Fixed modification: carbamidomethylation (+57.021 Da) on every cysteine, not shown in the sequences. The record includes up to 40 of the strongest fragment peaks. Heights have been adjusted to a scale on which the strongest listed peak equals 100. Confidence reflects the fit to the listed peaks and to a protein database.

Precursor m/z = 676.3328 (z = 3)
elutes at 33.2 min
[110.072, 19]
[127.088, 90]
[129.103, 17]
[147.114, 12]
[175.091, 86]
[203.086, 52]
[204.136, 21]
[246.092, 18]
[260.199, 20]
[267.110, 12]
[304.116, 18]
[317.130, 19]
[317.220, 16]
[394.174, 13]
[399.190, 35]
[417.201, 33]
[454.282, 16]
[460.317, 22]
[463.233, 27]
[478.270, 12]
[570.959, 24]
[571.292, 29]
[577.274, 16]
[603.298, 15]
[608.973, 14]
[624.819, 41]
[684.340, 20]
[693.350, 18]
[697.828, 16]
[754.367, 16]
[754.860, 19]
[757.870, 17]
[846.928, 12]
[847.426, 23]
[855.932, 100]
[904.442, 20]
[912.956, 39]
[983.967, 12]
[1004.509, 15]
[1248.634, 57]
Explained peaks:
110.072 → immonium H
129.103 → y1-H2O
147.114 → y1
175.091 → a2
203.086 → b2
204.136 → y2
246.092 → internal MN
267.110 → internal EH
317.130 → b3
317.220 → y3
454.282 → y4
463.233 → internal PVEH
570.959 → y16^3
571.292 → y16^3 iso1
608.973 → y17^3
624.819 → y12^2
693.350 → y13^2
757.870 → y14^2
846.928 → y16-H2O^2
847.426 → y16-NH3^2
855.932 → y16^2
904.442 → y17-NH3^2
912.956 → y17^2
1004.509 → y10
1248.634 → y12
Leading candidate: AMNPVEHPFGGGNHQHIGK, secure, 99%
Formula: C88H131N29O25S; Intensity explained: 67%; Protein: Large ribosomal subunit protein uL2 (RPL8, P62917); Residues: 203-221; Taxon: Homo sapiens

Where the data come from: The biological source of the sample is Homo sapiens. MS2 fragmentation method: HCD.